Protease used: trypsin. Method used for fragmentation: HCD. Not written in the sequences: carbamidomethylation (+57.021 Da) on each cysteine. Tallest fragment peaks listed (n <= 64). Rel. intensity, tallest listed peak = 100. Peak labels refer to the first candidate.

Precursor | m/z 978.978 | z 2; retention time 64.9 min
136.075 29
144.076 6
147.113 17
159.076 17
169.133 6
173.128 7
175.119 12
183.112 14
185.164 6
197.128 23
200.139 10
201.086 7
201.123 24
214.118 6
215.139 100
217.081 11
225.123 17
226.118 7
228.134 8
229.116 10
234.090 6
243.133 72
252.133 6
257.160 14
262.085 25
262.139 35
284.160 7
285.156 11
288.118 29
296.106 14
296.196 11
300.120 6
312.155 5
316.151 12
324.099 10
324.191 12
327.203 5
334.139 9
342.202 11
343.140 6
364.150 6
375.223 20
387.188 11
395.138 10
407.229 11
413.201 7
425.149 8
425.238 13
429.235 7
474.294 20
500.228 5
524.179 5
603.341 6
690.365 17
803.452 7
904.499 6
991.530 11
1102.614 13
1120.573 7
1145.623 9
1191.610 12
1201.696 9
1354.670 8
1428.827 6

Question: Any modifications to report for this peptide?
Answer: None.

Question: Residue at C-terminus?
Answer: That is lysine (K).

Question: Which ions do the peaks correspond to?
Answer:
  147.113 y1 +K
  262.139 y2 +D
  375.223 y3 +I
  474.294 y4 +V
  690.365 y6 +SE
  803.452 y7 +L
  904.499 y8 +T
  991.530 y9 +S
  1120.573 y10 +E
  1191.610 y11 +A
  1354.670 y12 +Y
  243.133 b2 +EL
  342.202 b3 +V
  225.123 b2-H2O
  324.191 b3-H2O
  425.238 b4-H2O
  215.139 a2
  173.128 internal VT-CO
  183.112 internal VT-H2O
  201.086 internal AE
  201.123 internal VT
  217.081 internal ES
  229.116 internal EV
  234.090 internal TC-CO
  262.085 internal TC
  288.118 internal AES
  296.106 internal CY-CO
  316.151 internal SEV
  324.099 internal CY
  364.150 internal YAE
  395.138 internal CYA
  425.149 internal TCY
  429.235 internal LSEV
  524.179 internal CYAE
  136.075 Imm-Y

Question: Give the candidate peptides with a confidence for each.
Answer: ELVTCYAESTLSEVIDK (0.99)

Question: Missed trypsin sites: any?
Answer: None present.

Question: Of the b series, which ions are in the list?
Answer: b2 and b3.